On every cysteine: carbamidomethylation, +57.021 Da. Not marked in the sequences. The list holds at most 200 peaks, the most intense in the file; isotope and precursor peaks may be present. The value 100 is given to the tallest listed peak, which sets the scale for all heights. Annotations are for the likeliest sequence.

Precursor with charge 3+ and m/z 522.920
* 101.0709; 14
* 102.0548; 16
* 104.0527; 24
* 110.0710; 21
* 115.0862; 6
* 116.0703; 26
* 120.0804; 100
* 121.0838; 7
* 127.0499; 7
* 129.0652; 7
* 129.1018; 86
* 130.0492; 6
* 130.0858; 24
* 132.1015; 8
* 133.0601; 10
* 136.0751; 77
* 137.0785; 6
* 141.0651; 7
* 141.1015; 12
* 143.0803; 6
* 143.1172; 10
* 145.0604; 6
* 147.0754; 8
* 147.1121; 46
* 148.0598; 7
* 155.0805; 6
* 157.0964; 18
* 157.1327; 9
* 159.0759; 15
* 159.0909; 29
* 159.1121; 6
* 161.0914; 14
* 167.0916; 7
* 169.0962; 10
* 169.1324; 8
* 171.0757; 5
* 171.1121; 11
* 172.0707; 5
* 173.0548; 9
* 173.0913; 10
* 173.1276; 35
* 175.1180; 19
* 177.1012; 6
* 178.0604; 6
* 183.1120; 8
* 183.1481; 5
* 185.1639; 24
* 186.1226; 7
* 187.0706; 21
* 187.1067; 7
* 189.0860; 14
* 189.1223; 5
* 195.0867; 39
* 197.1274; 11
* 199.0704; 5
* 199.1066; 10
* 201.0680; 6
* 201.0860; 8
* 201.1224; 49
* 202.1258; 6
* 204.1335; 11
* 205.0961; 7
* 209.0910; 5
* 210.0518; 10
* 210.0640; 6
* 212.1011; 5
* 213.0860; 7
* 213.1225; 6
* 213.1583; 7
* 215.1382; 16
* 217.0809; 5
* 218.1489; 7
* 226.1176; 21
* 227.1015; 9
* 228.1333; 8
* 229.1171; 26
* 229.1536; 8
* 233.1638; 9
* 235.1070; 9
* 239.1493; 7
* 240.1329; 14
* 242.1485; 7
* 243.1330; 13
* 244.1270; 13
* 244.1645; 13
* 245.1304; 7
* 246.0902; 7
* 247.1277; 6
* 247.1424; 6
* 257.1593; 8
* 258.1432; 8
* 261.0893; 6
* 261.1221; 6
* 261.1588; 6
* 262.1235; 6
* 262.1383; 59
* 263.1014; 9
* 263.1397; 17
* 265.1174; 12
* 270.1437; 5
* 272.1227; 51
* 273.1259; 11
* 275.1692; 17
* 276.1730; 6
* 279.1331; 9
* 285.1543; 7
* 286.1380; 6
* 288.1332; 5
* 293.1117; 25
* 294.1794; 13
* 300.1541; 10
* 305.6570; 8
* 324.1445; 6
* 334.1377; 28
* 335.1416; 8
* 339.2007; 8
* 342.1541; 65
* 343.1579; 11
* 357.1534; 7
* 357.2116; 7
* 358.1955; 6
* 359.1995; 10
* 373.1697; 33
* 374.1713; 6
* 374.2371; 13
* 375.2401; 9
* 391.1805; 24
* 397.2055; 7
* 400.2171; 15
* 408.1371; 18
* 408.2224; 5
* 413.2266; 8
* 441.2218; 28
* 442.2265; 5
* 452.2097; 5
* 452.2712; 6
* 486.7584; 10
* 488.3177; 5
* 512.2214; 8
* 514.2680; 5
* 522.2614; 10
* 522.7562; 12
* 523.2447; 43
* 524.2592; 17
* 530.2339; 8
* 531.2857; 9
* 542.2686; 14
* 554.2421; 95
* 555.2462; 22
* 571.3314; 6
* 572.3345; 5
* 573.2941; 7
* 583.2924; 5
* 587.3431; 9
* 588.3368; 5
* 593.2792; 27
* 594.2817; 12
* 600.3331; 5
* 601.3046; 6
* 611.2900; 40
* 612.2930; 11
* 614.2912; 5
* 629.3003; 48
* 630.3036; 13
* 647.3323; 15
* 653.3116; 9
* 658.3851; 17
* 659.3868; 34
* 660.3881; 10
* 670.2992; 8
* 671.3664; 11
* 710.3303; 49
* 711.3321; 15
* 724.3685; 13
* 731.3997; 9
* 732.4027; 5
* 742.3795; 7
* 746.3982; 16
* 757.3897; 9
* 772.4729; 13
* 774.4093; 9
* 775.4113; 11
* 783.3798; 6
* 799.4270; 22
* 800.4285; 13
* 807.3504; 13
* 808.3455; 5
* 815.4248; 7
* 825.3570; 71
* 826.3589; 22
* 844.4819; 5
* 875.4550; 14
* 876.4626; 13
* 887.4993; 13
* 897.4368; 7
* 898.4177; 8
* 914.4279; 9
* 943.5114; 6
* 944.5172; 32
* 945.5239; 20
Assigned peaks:
102.0548	immonium E
110.0710	immonium H
120.0804	immonium F
121.0838	immonium F+i
129.1018	y1-18
130.0858	y1-17
136.0751	immonium Y
137.0785	immonium Y+i
145.0604	internal DG-28
147.1121	y1
157.0964	internal GV
161.0914	internal TS-28
167.0916	a2
171.0757	internal TS-18
173.0548	internal DG
173.1276	internal VT-28
183.1120	internal VT-18
189.0860	internal TS
195.0867	b2
201.1224	internal VT
202.1258	internal VT+i
229.1171	internal ID
244.1270	y2-18
247.1424	internal FV
262.1383	y2
263.1397	internal VY
265.1174	internal YE-28
272.1227	internal DGV
273.1259	internal DGV+i
286.1380	internal IDG
293.1117	internal YE
324.1445	b3-18
342.1541	b3
343.1579	b3+i
373.1697	y3-18
374.1713	y3-18+i
391.1805	y3
408.1371	internal YED
413.2266	a4
441.2218	b4
442.2265	b4+i
542.2686	b5
554.2421	y4
555.2462	y4+i
601.3046	a6
611.2900	b6-18
612.2930	b6-18+i
629.3003	b6
630.3036	b6+i
653.3116	y5
710.3303	y6
711.3321	y6+i
724.3685	b7-18
742.3795	b7
807.3504	y7-18
825.3570	y7
826.3589	y7+i
914.4279	b9
Proposed sequence: GHFVTSIDGVYEDK
Reliability: 99%
PTMs: none | Share of listed intensity explained: 50% | Bonds covered: 12 of 13 | Source protein: Uncharacterized protein LOC116294071 isoform X2 (LOC116294071, A0A6P8HQS9) | Observed mass: 1565.738 Da | Cleavage: one end was not made by the enzyme | Residues the ladder does not order: G1-H2

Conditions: The sample originates from Actinia fragacea. Recorded for this sample: extract: SDT buffer protein extract, trypsin digest. For digestion, trypsin was used. Source instrument: Q Exactive HF.